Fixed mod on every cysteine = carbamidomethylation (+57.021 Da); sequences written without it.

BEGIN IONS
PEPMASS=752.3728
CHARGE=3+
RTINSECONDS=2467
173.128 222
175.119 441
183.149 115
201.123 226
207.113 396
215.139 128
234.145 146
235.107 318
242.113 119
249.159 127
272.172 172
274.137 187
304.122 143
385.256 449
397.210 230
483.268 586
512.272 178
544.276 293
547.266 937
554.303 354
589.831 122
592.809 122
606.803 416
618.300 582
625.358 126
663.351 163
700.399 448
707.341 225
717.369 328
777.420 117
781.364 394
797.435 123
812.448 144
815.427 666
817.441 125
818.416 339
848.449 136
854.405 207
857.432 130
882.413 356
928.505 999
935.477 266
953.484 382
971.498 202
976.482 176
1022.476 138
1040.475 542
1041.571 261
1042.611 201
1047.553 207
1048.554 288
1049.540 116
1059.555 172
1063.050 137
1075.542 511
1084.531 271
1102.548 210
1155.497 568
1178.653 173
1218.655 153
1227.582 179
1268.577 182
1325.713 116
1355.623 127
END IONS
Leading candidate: LPDSVLTASSMLSATYAPGM(ox)AR (confidence 50%); alternatively IPDSVLTASSMLSATYAPGM(ox)AR (confidence 50%)
These differ only by I and L, which have the same mass.
Precursor neutral mass: 2254.097 Da
Peak assignments (first sequence): 175.119 [y1], 183.149 [a2], 274.137 [y5++], 483.268 [y5-CH4SO], 512.272 [b5], 547.266 [y5], 554.303 [y6-CH4SO], 618.300 [y6], 625.358 [b6], 717.369 [y7-CH4SO], 781.364 [y7], 797.435 [b8], 818.416 [y8-CH4SO], 882.413 [y8], 953.484 [b10-H2O], 971.498 [b10], 976.482 [y10-CH4SO], 1022.476 [y10-H2O], 1040.475 [y10], 1084.531 [b11-H2O], 1102.548 [b11]

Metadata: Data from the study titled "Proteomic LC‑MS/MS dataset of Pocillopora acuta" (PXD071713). Origin (species): Pocillopora acuta. Sample conditions: material: whole larvae (pool of 10); time: planula larva. Digestion of the proteins employed trypsin. Instrument: Q Exactive HF; fragmentation: HCD.